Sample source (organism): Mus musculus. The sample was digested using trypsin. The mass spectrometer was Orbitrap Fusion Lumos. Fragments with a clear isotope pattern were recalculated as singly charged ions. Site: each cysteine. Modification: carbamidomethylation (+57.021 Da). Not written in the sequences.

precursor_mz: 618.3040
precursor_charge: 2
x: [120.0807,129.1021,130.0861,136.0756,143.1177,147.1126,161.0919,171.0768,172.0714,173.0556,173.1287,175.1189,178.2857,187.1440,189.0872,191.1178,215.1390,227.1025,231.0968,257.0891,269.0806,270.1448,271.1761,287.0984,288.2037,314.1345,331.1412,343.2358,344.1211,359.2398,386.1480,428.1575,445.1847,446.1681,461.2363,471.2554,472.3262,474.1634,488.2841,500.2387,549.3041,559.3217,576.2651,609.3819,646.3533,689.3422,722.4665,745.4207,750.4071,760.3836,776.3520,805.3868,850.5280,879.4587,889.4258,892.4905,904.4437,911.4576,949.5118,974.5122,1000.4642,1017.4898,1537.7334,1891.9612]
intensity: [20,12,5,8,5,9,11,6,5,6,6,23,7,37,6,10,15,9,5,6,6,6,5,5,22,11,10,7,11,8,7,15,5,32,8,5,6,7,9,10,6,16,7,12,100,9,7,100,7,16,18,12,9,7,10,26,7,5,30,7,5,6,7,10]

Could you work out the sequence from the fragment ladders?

The 2+ precursor at m/z 618.3040 corresponds to a neutral mass of 1234.593 Da.

y ladder from the C-terminus, baseline water + proton = 19.018:
y1 175.1189: +156.1011 = R
y2 288.2037: +113.0848 = L/I
y4 488.2841: +200.0804 = a gap that could be A + E
y5 559.3217: +71.0376 = A
y6 646.3533: +87.0316 = S
y7 745.4207: +99.0674 = V
y8 892.4905: +147.0698 = F
y9 949.5118: +57.0213 = G
Remaining mass between the last y ion and MH+: 286.09 = a stretch that the mass alone does not identify

The b-ion series, read from the N-terminus, with a start of 1.007 (one proton):
b2 173.0556: +172.0483 = a gap that could be D + G
b3 287.0984: +114.0428 = N
b4 344.1211: +57.0227 = G

Result: <gap 172.0483>NGFVSA<gap 200.0804>LR, incomplete where a mass is shown. Leu and Ile weigh the same, so both are written L.

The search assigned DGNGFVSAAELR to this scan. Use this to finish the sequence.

- DG: calculated 172.048, observed 172.0483
- AE: calculated 200.080, observed 200.0804
The peptide's calculated mass is 1234.594 Da.

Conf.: high
Ions assigned: 745.4207: y7 | 646.3533: y6 | 949.5118: y9 | 892.4905: y8 | 175.1189: y1 | 288.2037: y2 | 120.0807: F immonium | 559.3217: y5 | 344.1211: b4 | 488.2841: y4 | 474.1634: b5-NH3 | 173.0556: b2 | 287.0984: b3 | 271.1761: y2-NH3 | 172.0714: int. GN | 471.2554: y4-NH3